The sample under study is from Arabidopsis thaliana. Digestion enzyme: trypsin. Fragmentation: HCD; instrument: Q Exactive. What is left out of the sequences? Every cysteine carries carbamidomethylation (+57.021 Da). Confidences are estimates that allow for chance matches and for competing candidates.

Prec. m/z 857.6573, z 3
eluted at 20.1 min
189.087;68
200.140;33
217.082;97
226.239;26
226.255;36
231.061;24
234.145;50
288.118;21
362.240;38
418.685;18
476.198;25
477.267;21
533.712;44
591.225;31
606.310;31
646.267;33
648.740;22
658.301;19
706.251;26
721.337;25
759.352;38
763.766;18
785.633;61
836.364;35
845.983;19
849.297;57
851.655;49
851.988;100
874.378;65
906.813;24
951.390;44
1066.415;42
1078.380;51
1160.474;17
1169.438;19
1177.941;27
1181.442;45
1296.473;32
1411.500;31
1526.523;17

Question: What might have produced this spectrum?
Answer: SEAKDDLDGNDDDDDDDDEDKSK (prob. 0.99)

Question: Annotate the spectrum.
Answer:
* 189.087 = a2+
* 200.140 = int AK
* 217.082 = b2+
* 231.061 = int DD
* 234.145 = y2+
* 288.118 = b3+
* 362.240 = y3+
* 418.685 = y7++
* 476.198 = y8++
* 477.267 = y4+
* 533.712 = y9++
* 591.225 = y10++
* 606.310 = y5+
* 646.267 = b6+
* 648.740 = y11++
* 706.251 = y12++
* 721.337 = y6+
* 759.352 = b7+
* 763.766 = y13++
* 785.633 = y21+++
* 836.364 = y7+
* 849.297 = y15++
* 851.655 = precursor-H2O+++
* 851.988 = precursor-NH3+++
* 874.378 = b8+
* 906.813 = y16++
* 951.390 = y8+
* 1066.415 = y9+
* 1078.380 = y19++
* 1160.474 = b11+
* 1177.941 = y21++
* 1181.442 = y10+
* 1296.473 = y11+
* 1411.500 = y12+
* 1526.523 = y13+